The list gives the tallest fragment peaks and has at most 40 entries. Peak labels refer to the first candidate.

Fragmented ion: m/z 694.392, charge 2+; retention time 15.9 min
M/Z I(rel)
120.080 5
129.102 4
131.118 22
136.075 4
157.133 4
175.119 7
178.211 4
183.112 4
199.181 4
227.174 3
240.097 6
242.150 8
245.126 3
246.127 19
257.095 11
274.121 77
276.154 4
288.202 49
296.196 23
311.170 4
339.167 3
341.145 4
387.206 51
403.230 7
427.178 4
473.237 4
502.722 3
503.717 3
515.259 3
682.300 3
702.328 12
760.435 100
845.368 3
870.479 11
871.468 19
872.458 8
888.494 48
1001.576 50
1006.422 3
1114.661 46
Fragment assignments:
* 120.080 = imm. F
* 175.119 = y1
* 199.181 = int(LI-CO)
* 227.174 = int(LI)
* 242.150 = int(IQ)
* 245.126 = int(PF)
* 246.127 = a2
* 274.121 = b2
* 288.202 = y2
* 387.206 = b3
* 403.230 = y3
* 473.237 = int(PFID)
* 760.435 = y6
* 870.479 = y7-H2O
* 871.468 = y7-NH3
* 888.494 = y7
* 1001.576 = y8
* 1114.661 = y9
Best hit: LC[Carbamidomethyl]LIQPFIDLR, probability 99%
Modifications: carbamidomethylation on C2; Formula: C64H106N16O16S; Theoretical neutral mass: 1386.7693 Da; Explained intensity: 79%; Cleavages seen: 7 of 10; Stretches of unproven order: L1-C2, P6-I8

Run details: The sample: material: cells. enzyme=trypsin. MS used: Orbitrap Fusion Lumos.